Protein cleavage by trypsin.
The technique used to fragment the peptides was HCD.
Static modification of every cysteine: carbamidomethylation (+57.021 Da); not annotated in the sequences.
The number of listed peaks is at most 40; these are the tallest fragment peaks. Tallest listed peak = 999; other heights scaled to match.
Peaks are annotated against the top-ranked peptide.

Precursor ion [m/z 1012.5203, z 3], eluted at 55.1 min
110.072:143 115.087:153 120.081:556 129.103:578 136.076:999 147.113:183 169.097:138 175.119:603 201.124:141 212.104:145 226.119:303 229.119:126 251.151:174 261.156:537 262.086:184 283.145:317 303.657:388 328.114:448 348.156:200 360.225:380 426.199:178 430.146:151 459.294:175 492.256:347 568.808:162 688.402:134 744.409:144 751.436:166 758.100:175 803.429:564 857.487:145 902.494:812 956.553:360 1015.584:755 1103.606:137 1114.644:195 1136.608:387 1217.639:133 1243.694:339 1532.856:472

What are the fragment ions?
110.072 = imm(H), 120.081 = imm(F), 129.103 = y1-H2O, 136.076 = imm(Y), 147.113 = y1, 201.124 = internal TV, 212.104 = internal NP, 229.119 = internal EV, 251.151 = internal HL, 261.156 = y2, 262.086 = internal M[+15.9949]N, 328.114 = internal PDD, 360.225 = y3, 459.294 = y4, 688.402 = y6, 744.409 = b6, 803.429 = y7, 857.487 = b7, 902.494 = y8, 956.553 = b8, 1015.584 = y9, 1103.606 = b9, 1114.644 = y10, 1217.639 = b10, 1243.694 = y11

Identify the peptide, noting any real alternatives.
KTHLYTLVM[+15.9949]NPDDTFEVLVDQTVVNK
Confidence: 99%

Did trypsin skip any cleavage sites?
Total missed: 1 (after K1).

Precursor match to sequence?
The theoretical value, m/z 1012.5180, yields a relative error of +2.3 ppm.